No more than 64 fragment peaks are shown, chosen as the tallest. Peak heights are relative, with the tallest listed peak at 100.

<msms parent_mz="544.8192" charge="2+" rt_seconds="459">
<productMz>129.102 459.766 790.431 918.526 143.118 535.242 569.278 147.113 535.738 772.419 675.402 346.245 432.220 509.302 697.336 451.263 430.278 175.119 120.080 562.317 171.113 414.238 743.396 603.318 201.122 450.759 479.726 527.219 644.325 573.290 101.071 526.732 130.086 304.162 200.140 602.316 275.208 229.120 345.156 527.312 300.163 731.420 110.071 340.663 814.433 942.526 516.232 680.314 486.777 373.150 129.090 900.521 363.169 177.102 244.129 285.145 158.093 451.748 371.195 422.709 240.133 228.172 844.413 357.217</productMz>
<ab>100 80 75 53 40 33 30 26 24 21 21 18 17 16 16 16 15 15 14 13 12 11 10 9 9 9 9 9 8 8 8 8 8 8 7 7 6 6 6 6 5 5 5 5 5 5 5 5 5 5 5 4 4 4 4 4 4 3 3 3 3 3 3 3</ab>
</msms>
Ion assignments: 147.113 -> y1; 275.208 -> y2; 346.245 -> y3; 562.317 -> y5; 675.402 -> y6; 790.431 -> y7; 918.526 -> y8; 459.766 -> y8^2; 509.302 -> y9^2; 171.113 -> b2; 414.238 -> b4; 743.396 -> b7; 814.433 -> b8; 942.526 -> b9; 129.102 -> y1-H2O; 130.086 -> y1-NH3; 772.419 -> y7-H2O; 900.521 -> y8-H2O; 450.759 -> y8-H2O^2; 143.118 -> a2; 200.140 -> internal-AK; 201.122 -> internal-DL-CO; 228.172 -> internal-VK; 229.120 -> internal-DL; 244.129 -> internal-KD
Leading candidate: AVKDLTDAKK
Match confidence: very high
Molecular formula: C47H85N13O16 | Calculated mass: 1087.6237 Da | Precursor error: +0.1 ppm

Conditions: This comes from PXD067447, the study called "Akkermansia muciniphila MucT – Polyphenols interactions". The material is from Akkermansia muciniphila ATCC BAA-835. Sample details: strain: MucT (ATCC BAA-835); material: cells; medium: basal medium; treatment: vehicle control; time: 12 h. The protein sample was treated with trypsin for digestion. Data were collected with HCD fragmentation on Orbitrap Exploris 480.